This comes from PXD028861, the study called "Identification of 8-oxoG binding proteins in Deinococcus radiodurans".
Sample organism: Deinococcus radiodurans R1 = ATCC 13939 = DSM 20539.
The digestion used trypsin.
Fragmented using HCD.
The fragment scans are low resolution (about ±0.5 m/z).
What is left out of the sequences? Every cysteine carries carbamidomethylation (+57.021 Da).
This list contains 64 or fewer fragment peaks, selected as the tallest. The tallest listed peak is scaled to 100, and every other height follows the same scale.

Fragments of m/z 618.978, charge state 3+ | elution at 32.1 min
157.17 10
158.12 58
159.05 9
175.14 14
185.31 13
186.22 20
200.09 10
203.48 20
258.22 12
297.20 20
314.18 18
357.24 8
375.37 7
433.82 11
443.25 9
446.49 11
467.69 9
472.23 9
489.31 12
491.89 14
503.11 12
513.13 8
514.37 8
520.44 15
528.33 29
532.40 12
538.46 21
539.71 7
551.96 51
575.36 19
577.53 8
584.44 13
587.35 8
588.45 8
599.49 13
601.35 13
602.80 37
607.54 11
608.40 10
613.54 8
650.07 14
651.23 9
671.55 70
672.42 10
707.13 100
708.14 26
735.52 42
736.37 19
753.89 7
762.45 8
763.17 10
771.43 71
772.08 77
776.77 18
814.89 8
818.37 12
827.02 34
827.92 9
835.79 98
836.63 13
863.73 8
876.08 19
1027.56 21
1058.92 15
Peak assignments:
175.14: y1
735.52: y7
446.49: y8 2+
503.11: y9 2+
538.46: y10 2+
602.80: y11 2+
671.55: y12 2+
707.13: y13 2+
771.43: y14 2+
835.79: y15 2+
186.22: b2
314.18: b3
443.25: b4
514.37: b5
157.17: y1-H2O
297.20: b3-NH3
551.96: b10-H2O 2+
158.12: a2
736.37: y7 isotope
Assignment: NAQEAHEAIRPAGSTFR, probability 99%
Modified residues: none | Formula: C78H123N27O26 | Source protein: DNA topoisomerase 1 (topA, Q9RUL0) | Position in protein: 411-427 | Organism: Deinococcus radiodurans